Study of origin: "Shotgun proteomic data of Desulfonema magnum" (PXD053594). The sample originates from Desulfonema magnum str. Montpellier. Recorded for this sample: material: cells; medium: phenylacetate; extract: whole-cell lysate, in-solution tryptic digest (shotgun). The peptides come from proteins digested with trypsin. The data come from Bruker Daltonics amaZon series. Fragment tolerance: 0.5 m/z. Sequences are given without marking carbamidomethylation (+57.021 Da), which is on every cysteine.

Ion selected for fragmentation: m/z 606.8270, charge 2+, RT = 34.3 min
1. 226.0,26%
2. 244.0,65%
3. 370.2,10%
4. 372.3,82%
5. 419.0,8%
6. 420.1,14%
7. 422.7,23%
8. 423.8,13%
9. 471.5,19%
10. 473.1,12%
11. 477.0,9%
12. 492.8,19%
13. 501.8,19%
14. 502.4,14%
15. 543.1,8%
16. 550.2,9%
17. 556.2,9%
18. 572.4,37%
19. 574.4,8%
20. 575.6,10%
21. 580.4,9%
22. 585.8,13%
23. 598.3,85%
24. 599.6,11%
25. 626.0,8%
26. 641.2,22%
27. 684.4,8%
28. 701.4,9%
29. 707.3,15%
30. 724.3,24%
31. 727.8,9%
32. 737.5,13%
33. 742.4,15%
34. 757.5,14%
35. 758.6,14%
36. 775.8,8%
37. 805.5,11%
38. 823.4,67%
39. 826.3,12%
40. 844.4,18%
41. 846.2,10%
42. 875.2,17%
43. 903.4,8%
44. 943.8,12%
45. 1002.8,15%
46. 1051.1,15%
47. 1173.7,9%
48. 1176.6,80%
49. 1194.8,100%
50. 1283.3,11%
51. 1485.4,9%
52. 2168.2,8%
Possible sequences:
#1 [Gln->pyro-Glu]-QVGTSGQTVKPK 99%
Modifications: cyclisation to pyroglutamate on the N-terminus
Mass error: -9.5 ppm
Share of listed intensity explained: 50%
Source protein: Electron transfer flavoprotein (dnm_006980, A0A975BGC6)
Location: 247-258
Organism: Desulfonema magnum
Neutral mass: 1211.639 Da
Identified fragments:
ion	m/z
y2-H2O	226.0
y2	244.0
y3	372.3
y8++	422.7
y4	471.5
y10-H2O++	492.8
y10++	501.8
y5	572.4
precursor-H2O++	598.3
b7	641.2
b8-H2O	724.3
b8	742.4
y7	757.5
b9-H2O	823.4
y8	844.4
y10	1002.8